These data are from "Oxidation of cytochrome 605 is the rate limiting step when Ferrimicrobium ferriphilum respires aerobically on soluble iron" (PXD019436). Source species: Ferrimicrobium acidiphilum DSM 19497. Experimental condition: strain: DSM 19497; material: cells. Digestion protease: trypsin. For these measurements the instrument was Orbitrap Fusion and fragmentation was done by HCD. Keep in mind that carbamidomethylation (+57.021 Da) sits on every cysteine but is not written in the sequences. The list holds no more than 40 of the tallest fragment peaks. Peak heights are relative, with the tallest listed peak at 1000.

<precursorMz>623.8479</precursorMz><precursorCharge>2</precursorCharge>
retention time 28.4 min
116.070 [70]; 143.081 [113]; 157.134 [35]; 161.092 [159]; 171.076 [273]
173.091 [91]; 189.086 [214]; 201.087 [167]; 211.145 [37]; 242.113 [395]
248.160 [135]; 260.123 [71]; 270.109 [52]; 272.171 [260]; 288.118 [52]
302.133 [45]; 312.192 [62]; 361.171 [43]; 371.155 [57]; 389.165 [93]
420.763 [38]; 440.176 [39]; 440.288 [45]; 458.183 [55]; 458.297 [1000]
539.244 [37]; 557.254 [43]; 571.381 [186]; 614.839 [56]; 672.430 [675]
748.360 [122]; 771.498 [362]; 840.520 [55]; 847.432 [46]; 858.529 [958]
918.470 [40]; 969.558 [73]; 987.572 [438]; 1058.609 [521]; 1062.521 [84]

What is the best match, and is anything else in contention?
STAQ(+0.98)SVTLPLTK
Match confidence: confident

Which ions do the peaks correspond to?
161.092 (a2), 171.076 (b2-H2O), 173.091 (internal TA), 189.086 (b2), 201.087 (internal AQ(+0.98)), 211.145 (internal LP), 242.113 (b3-H2O), 248.160 (y2), 260.123 (b3), 270.109 (internal AQ(+0.98)S-H2O), 288.118 (internal AQ(+0.98)S), 302.133 (internal TAQ(+0.98)), 312.192 (internal TLP), 361.171 (a4), 371.155 (b4-H2O), 389.165 (b4), 420.763 (y8-H2O++), 440.288 (y4-H2O), 458.183 (b5-H2O), 458.297 (y4), 557.254 (b6-H2O), 571.381 (y5), 614.839 (precursor-H2O++), 672.430 (y6), 771.498 (y7), 840.520 (y8-H2O), 858.529 (y8), 969.558 (y9-H2O), 987.572 (y9), 1058.609 (y10)

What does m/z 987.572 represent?
m/z 987.572 is identified as y9, representing the last 9 residues (QSVTLPLTK), charge 1+.